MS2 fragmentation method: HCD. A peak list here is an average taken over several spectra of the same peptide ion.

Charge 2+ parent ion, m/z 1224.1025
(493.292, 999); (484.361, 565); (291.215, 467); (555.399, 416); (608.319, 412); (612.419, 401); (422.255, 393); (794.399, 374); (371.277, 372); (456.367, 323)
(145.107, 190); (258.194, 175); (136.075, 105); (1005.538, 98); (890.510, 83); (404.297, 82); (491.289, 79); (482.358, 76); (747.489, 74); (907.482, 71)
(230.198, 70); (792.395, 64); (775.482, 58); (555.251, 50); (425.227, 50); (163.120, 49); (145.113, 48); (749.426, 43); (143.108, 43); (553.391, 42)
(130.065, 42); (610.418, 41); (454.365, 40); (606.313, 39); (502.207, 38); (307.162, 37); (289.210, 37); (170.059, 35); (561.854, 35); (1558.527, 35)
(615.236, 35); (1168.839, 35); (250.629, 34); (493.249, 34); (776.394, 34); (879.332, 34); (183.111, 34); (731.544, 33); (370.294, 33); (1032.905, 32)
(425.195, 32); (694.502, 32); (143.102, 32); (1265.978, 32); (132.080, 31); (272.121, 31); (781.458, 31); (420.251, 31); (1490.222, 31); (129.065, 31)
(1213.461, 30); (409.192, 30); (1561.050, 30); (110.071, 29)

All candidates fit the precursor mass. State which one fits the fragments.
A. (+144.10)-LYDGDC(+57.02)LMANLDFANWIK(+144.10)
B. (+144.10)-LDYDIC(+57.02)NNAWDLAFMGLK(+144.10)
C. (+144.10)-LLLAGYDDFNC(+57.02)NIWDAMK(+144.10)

Result: C, (+144.10)-LLLAGYDDFNC(+57.02)NIWDAMK(+144.10).

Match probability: 99%
Identified fragments: {"129.065": "int. AG", "136.075": "immonium Y", "145.107": "whole tag", "230.198": "a1", "258.194": "b1", "291.215": "y1", "371.277": "b2", "422.255": "y2", "456.367": "a3", "484.361": "b3", "493.292": "y3", "502.207": "int. NC(+57.02)NI", "555.399": "b4", "608.319": "y4", "612.419": "b5", "747.489": "a6", "775.482": "b6", "776.394": "y5-H2O", "794.399": "y5", "890.510": "b7", "907.482": "y6", "1005.538": "b8"}